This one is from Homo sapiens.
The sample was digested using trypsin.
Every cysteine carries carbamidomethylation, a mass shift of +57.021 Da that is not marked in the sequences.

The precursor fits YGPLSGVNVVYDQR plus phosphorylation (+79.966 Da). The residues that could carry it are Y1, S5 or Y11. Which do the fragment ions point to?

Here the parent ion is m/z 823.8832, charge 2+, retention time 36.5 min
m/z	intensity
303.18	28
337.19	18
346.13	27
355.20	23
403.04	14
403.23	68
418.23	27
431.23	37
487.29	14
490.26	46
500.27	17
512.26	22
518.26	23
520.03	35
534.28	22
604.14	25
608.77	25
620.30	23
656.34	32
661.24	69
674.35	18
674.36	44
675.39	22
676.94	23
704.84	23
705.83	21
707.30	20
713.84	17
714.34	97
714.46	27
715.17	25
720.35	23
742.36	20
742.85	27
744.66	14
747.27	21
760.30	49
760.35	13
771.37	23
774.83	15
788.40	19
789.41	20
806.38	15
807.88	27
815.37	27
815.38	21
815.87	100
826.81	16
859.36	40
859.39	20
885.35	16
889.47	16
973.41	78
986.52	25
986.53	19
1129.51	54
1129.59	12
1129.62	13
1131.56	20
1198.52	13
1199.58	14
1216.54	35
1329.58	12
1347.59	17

So it is Y11: YGPLSGVNVVY(+79.97)DQR. The assignment to Y11 agrees with y4+ at 661.24, y7+ at 973.41 and y9+ at 1129.51, while the assignment to S5 does not. Placement on Y11 fits y4+ at 661.24, y7+ at 973.41 and y9+ at 1129.51; placement on Y1 does not.

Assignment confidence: very high, 99%
Explained peaks: 303.18 is y2+, 355.20 is int(GPLS), 431.23 is b4+, 490.26 is a5+, 518.26 is b5+, 608.77 is y10++, 656.34 is b7-H2O+, 661.24 is y4+, 674.35 is b7+, 704.84 is y12-H2O++, 713.84 is y12++, 742.36 is y13++, 760.30 is y5+, 771.37 is b8-NH3+, 788.40 is b8+, 815.37 is precursor-NH3++, 859.36 is y6+, 973.41 is y7+, 986.53 is b10+, 1129.51 is y9+, 1198.52 is y10-H2O+, 1216.54 is y10+